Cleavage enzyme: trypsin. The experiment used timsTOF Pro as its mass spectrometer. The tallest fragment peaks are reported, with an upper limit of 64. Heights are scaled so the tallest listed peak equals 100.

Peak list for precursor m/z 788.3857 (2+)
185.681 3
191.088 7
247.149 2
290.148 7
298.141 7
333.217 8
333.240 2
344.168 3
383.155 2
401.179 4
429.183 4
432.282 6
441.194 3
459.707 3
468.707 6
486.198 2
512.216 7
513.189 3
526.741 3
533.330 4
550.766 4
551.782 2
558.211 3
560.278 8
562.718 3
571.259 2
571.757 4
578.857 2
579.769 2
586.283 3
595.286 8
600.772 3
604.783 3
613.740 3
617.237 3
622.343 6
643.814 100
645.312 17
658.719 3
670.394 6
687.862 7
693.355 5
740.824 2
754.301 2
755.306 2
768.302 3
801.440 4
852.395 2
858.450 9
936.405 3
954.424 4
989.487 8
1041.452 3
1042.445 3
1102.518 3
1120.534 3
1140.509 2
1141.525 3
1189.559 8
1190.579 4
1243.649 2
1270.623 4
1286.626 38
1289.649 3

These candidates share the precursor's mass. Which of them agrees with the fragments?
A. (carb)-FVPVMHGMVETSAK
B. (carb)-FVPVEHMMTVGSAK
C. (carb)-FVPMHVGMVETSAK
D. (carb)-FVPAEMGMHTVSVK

D

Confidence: fairly high, 85%
Fragment ions:
| m/z | ion |
|---|---|
| 333.217 | y3 +SVK |
| 432.282 | y4 +V |
| 533.330 | y5 +T |
| 670.394 | y6 +H |
| 801.440 | y7 +M |
| 858.450 | y8 +G |
| 989.487 | y9 +M |
| 1189.559 | y11 +AE |
| 595.286 | y11++ |
| 1286.626 | y12 +P |
| 643.814 | y12++ |
| 693.355 | y13++ +V |
| 290.148 | b2 +(carb)-FV |
| 550.766 | y10-H2O++ |
| 586.283 | y11-H2O++ |
| 298.141 | internal PAE |
| 429.183 | internal PAEM |
| 486.198 | internal PAEMG |